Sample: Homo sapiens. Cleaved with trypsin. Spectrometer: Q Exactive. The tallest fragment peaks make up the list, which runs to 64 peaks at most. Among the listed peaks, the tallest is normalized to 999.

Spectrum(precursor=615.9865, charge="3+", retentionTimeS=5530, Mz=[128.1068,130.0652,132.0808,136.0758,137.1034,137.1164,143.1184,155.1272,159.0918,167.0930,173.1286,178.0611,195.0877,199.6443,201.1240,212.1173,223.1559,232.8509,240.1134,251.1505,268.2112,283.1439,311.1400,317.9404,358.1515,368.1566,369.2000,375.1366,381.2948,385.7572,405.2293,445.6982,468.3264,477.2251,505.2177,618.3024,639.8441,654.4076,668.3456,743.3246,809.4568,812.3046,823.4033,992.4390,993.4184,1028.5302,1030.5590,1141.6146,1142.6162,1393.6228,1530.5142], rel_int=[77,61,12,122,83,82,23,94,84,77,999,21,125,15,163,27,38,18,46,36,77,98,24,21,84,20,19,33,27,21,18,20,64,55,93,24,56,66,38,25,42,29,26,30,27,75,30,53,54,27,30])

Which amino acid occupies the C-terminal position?
Lysine (K).

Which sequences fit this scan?
SIFYGHIDC(cam)VWSLLK(+8)
Assignment confidence: very strong, 99%

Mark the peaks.
136.0758 immonium Y, 137.1164 y1-H2O, 155.1272 y1, 159.0918 immonium W, 167.0930 int(GH-CO), 173.1286 a2, 195.0877 int(GH), 201.1240 b2, 223.1559 int(HI-CO), 251.1505 int(HI), 268.2112 y2, 283.1439 int(FY-CO), 311.1400 int(FY), 358.1515 int(YGH), 381.2948 y3, 468.3264 y4, 505.2177 int(FYGH), 639.8441 y10²⁺, 654.4076 y5, 668.3456 y11²⁺, 1028.5302 y8, 1141.6146 y9, 1142.6162 y9 13C

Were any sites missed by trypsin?
No site was missed.

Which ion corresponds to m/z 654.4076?
The annotation at m/z 654.4076 is y5, which stands for the last 5 residues (WSLLK), charge 1+.

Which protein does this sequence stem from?
Inhibitor of Bruton tyrosine kinase (IBTK, Q9P2D0), residues 93 to 107.